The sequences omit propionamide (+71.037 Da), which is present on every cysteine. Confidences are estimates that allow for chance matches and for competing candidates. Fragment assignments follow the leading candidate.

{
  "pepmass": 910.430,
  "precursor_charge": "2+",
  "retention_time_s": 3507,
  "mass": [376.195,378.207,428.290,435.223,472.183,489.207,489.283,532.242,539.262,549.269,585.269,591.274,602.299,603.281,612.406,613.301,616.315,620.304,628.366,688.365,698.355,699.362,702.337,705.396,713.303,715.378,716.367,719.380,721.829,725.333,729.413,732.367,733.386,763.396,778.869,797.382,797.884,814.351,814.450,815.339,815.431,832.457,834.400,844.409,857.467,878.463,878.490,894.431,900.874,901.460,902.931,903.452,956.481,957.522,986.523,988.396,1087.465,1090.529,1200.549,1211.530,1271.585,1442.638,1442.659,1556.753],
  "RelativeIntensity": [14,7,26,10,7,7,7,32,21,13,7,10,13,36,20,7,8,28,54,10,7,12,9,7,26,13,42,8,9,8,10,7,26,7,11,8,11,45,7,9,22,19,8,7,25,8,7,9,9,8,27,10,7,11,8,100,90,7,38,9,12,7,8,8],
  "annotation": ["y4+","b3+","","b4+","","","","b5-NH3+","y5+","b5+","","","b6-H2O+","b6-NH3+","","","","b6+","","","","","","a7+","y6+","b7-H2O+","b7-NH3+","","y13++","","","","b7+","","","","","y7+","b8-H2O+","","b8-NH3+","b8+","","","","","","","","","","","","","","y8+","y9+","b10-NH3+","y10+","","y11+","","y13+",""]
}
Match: TYLGNALVCTCYGGSR [99%]
Calculated mass: 1818.8393 Da | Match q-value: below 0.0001 | Protein: Fibronectin (FN1, P02751) | Organism: Homo sapiens | Neutral mass: 1818.845 Da

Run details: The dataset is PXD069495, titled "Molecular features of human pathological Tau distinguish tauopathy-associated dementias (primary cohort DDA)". Source species: Homo sapiens. Sample conditions: material: cerebral cortex; clinical group: Alzheimer disease; extract: sarkosyl-insoluble fraction. Digestion protease: trypsin. The instrument used was timsTOF Pro.